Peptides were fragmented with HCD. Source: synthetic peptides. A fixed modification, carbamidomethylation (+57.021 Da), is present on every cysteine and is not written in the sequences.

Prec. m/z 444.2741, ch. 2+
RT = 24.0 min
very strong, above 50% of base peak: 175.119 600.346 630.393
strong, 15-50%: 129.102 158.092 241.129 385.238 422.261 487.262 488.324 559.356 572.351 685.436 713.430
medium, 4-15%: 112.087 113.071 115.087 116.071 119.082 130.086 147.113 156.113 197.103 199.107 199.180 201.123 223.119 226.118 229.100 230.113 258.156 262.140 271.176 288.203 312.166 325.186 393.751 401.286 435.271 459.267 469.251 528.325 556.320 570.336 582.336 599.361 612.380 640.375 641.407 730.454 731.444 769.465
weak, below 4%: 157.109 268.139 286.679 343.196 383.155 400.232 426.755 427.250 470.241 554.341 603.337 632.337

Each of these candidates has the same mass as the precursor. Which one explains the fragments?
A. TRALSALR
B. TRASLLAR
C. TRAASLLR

Option C. Matched b and y fragment ions: 8 for A, 6 for B and 12 for C.

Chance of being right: 99%
Assignments: R-NH3 immonium (112.087); y1-H2O (157.109); y1-NH3 (158.092); y1 (175.119); int SL (201.123); int AAS (230.113); b2-NH3 (241.129); b2 (258.156); y2-NH3 (271.176); y2 (288.203); b3-NH3 (312.166); int AASL (343.196); y7-NH3²⁺ (385.238); y7²⁺ (393.751); b4 (400.232); y3 (401.286); prec-H2O²⁺ (435.271); a5 (459.267); b5-H2O (469.251); b5 (487.262); y4 (488.324); y5 (559.356); a6 (572.351); b6-H2O (582.336); b6 (600.346); y6-H2O (612.380); y6 (630.393); a7 (685.436); b7 (713.430); y7-NH3 (769.465)